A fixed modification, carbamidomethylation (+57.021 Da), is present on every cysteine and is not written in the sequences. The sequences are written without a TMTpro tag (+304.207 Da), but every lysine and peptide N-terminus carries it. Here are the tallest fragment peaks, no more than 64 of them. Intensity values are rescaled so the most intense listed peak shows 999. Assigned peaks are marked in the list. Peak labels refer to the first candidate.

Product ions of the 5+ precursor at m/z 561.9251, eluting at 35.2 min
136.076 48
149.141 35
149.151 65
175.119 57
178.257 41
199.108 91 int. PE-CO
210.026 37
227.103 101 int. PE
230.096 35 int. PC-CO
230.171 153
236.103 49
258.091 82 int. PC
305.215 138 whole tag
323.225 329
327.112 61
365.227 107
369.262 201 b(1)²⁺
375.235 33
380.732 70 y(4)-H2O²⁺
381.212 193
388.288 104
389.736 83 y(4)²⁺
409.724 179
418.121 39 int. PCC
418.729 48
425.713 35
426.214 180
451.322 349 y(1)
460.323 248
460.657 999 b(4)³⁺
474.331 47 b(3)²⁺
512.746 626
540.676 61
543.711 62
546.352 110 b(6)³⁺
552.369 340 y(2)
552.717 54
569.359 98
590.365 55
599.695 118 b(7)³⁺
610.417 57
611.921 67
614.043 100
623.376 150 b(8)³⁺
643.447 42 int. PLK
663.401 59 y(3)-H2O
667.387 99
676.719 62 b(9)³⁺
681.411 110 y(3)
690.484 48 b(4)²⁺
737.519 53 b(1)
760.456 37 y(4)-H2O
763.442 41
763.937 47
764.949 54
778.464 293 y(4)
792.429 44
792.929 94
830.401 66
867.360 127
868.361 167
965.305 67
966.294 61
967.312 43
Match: KPLKPCCACPETK
Confidence in the match: confident, 99%
Mods: only the fixed ones | Elemental formula: C98[13C]28H213N23[15N]8O32S3 | Monoisotopic mass: 2804.5857 Da | Precursor mass error: +1.2 ppm | Share of listed intensity explained: 47% | Protein match: Cytochrome c oxidase copper chaperone (Cox17, P56394) | Residues: 18-30 | Taxon: Mus musculus | Measured neutral mass: 2804.589 Da

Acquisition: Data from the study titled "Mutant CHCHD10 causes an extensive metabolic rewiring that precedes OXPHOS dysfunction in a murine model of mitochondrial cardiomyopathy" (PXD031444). The biological material was derived from Mus musculus. The sample: material: heart. Enzymatic digestion was performed using trypsin. Mass spectrometer Orbitrap Fusion Lumos, fragmentation HCD.